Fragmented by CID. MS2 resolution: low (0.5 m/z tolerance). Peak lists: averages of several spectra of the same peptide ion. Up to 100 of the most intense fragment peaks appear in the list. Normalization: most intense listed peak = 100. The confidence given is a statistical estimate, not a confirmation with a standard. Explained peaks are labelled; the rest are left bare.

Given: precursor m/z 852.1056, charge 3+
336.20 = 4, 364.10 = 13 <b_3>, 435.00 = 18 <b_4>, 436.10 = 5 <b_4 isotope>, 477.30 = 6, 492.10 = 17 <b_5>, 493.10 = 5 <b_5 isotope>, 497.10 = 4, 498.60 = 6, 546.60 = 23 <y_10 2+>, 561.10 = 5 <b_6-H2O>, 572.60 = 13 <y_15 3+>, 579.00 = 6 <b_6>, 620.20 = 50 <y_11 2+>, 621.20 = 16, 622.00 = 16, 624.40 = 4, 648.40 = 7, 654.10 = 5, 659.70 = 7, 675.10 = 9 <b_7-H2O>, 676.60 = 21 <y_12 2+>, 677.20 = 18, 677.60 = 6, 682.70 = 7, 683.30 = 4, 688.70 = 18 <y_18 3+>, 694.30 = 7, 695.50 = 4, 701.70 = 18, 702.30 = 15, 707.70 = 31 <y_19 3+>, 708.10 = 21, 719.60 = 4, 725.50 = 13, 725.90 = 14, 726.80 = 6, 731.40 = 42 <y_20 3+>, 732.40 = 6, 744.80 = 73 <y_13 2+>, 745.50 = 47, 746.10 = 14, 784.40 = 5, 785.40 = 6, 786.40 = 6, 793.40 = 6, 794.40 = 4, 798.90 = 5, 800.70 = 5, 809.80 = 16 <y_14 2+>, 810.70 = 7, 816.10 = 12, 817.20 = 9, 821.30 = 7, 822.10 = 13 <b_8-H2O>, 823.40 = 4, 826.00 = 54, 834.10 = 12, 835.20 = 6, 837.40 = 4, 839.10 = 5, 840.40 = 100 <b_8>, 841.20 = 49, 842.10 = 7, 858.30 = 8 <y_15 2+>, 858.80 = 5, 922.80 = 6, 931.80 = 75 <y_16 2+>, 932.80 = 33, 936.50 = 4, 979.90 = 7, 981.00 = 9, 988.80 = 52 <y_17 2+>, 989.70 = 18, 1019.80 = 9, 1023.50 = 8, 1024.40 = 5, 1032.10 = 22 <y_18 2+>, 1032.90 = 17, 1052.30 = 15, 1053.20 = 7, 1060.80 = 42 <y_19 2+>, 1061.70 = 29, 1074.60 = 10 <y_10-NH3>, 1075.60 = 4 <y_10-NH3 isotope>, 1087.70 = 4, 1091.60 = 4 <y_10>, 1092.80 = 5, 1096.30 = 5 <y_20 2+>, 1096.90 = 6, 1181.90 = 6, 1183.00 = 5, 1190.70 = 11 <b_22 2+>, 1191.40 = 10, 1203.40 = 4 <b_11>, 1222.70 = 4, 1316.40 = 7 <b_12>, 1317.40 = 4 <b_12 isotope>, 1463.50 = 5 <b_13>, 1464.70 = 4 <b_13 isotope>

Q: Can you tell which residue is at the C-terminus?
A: Arginine, R.

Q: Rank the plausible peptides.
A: C[Pyro-carbamidomethyl]GYAGSNFPEHIFPALVGRPIIR (99%)